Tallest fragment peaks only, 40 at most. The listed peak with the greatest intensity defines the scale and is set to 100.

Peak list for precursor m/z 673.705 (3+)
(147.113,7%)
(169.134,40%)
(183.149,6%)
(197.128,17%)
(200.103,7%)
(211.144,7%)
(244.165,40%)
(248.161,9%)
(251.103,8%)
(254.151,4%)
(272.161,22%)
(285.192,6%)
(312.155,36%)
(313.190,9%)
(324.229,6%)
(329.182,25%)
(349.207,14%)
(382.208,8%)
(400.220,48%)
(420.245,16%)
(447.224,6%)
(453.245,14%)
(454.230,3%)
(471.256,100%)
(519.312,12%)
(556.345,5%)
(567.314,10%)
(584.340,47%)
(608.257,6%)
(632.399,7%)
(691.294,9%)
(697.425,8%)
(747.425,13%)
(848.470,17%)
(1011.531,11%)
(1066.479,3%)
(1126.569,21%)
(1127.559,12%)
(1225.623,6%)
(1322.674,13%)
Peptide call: (cam)-TLGAAIIPVDYTDIVATTK (confidence 0.75)
Marked peaks: {"y1+": 147.113, "int(PV-CO)": 169.134, "int(IP-CO)": 183.149, "int(PV)": 197.128, "int(GAA)": 200.103, "int(IP)": 211.144, "a2+": 244.165, "y2+": 248.161, "b2-H2O+": 254.151, "b2+": 272.161, "int(PVD)": 312.155, "int(IIP)": 324.229, "b3+": 329.182, "y3+": 349.207, "b4-H2O+": 382.208, "b4+": 400.220, "y4+": 420.245, "b5-H2O+": 453.245, "b5+": 471.256, "y5+": 519.312, "a6+": 556.345, "b6+": 584.340, "y6+": 632.399, "int(PVDYTD)": 691.294, "b7+": 697.425, "y7+": 747.425, "y8+": 848.470, "y9+": 1011.531, "y10+": 1126.569, "y11+": 1225.623, "y12+": 1322.674}

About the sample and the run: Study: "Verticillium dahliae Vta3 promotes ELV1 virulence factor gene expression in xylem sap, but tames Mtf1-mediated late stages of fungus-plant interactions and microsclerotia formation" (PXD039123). Organism(s): Verticillium dahliae JR2. The study examines how the transcription factor Vta3 of the tomato wilt fungus Verticillium dahliae controls virulence genes and the regulator Mtf1. For proteomics, GFP-Trap pull-downs from the wild type, a free-GFP strain and a Vta3-GFP strain tested whether Mtf1 co-purifies with Vta3. Experimental condition: strain: JR2; material: mycelium; medium: potato dextrose medium; time: 5 days growth; extract: GFP-Trap pull-down eluate. The protease here was trypsin. Spectrometer: Q Exactive HF. Where isotope peaks gave a fragment's charge, it was converted to its singly charged m/z.